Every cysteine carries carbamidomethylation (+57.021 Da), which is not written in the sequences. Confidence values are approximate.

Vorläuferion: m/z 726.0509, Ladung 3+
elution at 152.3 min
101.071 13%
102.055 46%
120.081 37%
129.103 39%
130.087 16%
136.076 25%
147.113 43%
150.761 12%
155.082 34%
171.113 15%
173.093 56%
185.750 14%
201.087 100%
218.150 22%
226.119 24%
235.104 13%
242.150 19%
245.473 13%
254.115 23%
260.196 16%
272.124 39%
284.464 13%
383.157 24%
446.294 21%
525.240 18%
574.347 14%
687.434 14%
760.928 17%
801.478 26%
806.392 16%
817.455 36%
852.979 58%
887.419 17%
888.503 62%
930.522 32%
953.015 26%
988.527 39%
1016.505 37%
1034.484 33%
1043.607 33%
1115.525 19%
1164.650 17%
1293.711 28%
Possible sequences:
1) EAAEAAIQVEVLENLQSVLK with a sodium ion in place of a proton (+21.982 Da) (unlocalised) (confidence 0.90)
Protein match: ATP synthase subunit delta, mitochondrial (ATP16, Q12165)
Identified fragments: y1 +K (147.113), y2 +L (260.196), y4 +SV (446.294), y5 +Q (574.347), y6 +L (687.434), y7 +N (801.478), y8 +E (930.522), y9 +L (1043.607), y11 +E(na)V (1293.711), y13^2 +QV (760.928), y14^2 +I (817.455), y15^2 +A (852.979), y16^2 +A (888.503), y17^2 +E (953.015), y18^2 +A (988.527), b2 +EA (201.087), b3 +A (272.124), b10 (1034.484), y1-H2O (129.103), y1-NH3 (130.087), b3-H2O (254.115), b4-H2O (383.157), b6-H2O (525.240), b11-H2O (1115.525), a1 (102.055), a2 (173.093), IQ internal (242.150), imm(Q) (101.071)

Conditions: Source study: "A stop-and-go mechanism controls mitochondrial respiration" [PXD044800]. The sample derives from Saccharomyces cerevisiae. Conditions of this sample: material: mitochondria. Digestion protease: trypsin. Analysis was carried out on Orbitrap Exploris 480.